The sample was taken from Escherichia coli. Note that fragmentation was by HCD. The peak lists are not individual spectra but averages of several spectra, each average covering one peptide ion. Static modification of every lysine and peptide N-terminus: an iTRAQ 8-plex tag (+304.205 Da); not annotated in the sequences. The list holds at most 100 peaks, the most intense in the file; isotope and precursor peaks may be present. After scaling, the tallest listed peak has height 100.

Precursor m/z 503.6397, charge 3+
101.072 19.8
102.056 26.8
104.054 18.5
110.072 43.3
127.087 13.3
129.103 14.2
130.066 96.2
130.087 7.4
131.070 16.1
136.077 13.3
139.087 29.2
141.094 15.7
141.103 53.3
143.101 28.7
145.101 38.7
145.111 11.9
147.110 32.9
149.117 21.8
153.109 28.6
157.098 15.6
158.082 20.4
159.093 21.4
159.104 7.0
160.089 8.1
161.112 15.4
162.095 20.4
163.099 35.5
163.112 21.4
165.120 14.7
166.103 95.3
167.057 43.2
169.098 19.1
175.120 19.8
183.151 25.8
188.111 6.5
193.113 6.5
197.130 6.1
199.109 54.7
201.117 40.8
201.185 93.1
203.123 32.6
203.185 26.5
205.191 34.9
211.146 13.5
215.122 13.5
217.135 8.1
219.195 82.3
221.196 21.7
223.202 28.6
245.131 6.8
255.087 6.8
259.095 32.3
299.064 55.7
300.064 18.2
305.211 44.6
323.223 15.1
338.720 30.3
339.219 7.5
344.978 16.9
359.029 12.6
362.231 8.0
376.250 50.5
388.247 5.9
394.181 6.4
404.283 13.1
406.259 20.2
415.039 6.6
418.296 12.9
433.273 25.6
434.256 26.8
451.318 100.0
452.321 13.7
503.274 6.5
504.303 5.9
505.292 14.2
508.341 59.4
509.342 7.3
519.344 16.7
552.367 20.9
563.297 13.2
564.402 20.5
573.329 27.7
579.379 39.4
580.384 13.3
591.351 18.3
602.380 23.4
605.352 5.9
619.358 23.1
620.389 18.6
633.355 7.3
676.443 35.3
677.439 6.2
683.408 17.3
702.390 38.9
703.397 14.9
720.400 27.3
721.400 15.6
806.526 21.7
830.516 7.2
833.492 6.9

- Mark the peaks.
  - y1, 451.318
- y2, 508.341
- y3, 579.379
- y4, 676.443
- y4++, 338.720
- b1, 376.250
- b2, 433.273
- b3, 619.358
- b4, 720.400
- b5, 833.492
- b4-H2O, 702.390
- a3, 591.351
- immonium W, 159.093
- cleaved tag, 305.211
- y4++ isotope, 339.219
- y1 isotope, 452.321
- y2 isotope, 509.342
- y3 isotope, 580.384
- y4 isotope, 677.439
- b4-H2O isotope, 703.397
- b4 isotope, 721.400

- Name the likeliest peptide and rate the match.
  AGWTLPAGK
Assignment confidence: firm